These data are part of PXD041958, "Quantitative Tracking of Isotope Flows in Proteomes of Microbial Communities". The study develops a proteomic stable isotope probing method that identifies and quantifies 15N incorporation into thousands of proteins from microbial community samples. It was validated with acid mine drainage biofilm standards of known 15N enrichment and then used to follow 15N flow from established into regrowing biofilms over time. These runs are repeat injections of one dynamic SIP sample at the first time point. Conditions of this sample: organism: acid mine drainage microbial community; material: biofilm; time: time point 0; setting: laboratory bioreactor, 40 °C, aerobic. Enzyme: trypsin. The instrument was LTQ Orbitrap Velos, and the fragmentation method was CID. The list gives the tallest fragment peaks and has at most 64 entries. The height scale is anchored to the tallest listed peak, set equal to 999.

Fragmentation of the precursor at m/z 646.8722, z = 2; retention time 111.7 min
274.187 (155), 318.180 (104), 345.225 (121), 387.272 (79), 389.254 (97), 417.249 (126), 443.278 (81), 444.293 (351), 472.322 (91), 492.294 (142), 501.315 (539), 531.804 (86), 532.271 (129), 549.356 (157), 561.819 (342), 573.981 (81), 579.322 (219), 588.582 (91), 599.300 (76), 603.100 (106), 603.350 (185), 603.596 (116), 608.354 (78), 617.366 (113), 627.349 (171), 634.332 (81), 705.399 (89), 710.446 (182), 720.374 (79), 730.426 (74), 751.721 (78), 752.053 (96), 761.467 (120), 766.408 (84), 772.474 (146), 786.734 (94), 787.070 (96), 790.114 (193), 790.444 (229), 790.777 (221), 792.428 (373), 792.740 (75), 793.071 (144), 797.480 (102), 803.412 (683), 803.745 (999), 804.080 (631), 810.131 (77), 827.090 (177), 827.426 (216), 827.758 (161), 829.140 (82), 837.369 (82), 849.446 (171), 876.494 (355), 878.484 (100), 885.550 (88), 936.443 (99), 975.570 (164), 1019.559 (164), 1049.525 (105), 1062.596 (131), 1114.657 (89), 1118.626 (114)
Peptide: GIFVN(+0.98)IFGGIVR (0.99)
Elemental formula: C62H97N15O15 | Precursor mass error: +0.8 ppm | Cleavages seen: 9 of 11 | Order not shown by the fragments: G1-I2, I6-F7
Ion assignments: 274.187: y2, 318.180: b3, 387.272: y3, 389.254: a4, 417.249: b4, 444.293: y4, 501.315: y5, 532.271: b5, 561.819: y10++, 627.349: b6-H2O, 761.467: y7, 792.428: b7, 849.446: b8, 876.494: y8, 975.570: y9, 1019.559: b10, 1118.626: b11